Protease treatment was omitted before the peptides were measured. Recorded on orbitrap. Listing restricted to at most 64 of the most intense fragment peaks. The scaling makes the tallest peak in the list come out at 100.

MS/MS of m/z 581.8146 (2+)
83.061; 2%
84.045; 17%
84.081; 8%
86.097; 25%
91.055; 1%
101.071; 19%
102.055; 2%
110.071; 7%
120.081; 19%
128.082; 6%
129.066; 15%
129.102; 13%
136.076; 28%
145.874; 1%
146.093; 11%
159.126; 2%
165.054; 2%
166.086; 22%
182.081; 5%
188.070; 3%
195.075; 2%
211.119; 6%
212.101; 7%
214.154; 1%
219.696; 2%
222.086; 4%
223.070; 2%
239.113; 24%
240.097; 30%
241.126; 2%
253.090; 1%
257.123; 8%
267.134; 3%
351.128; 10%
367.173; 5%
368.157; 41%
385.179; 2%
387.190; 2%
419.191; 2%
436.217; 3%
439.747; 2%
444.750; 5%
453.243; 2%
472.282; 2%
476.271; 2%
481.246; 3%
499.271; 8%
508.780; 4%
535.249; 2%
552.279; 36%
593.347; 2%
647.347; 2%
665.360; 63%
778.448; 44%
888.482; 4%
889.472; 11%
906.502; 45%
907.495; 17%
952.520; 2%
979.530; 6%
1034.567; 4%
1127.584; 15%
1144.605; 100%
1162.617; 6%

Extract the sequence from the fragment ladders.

In neutral form, the 2+ precursor at m/z 581.8146 has a mass of 1161.615 Da.

In the y series, reading runs from the C-terminus and begins at water plus a proton (19.018):
y1 166.086: +147.068 = F
y2 267.134: +101.048 = T
y4 552.279: +285.145 = a gap (could be E + R, or V + W, in either order)
y5 665.360: +113.081 = L/I
y6 778.448: +113.088 = L/I
y7 906.502: +128.054 = Q
y8 1034.567: +128.065 = Q
Remainder from the last y ion to MH+: 128.05 = Q

b series read N-terminus first; origin at a proton (1.007):
b2 257.123: +256.116 = a gap consistent with Q + Q
b3 385.179: +128.056 = Q

So far the sequence reads QQQLL[285.145 Da]TF, with masses in place of the unread parts. L = Leu or Ile.

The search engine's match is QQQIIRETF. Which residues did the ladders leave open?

285.145: RE, 285.144 by calculation
Its calculated mass is 1161.614 Da, and the precursor gives 1161.615.

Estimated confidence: 0.99
Matched peaks:
imm(E-H2O)	84.05
imm(L/I)	86.10
a1	101.07
imm(E)	102.06
imm(F)	120.08
y1	166.09
b2-H2O	239.11
b2-NH3	240.10
b2	257.12
y2	267.13
b3-H2O	367.17
b3-NH3	368.16
b3	385.18
b7-H2O++	439.75
y7-H2O++	444.75
b4-NH3	481.25
b8++	499.27
y8-H2O++	508.78
y4-NH3	535.25
y4	552.28
b5-H2O	593.35
y5-H2O	647.35
y5	665.36
y6	778.45
y7-H2O	888.48
y7-NH3	889.47
y7	906.50
b8-H2O	979.53
y8	1034.57
parent	1162.62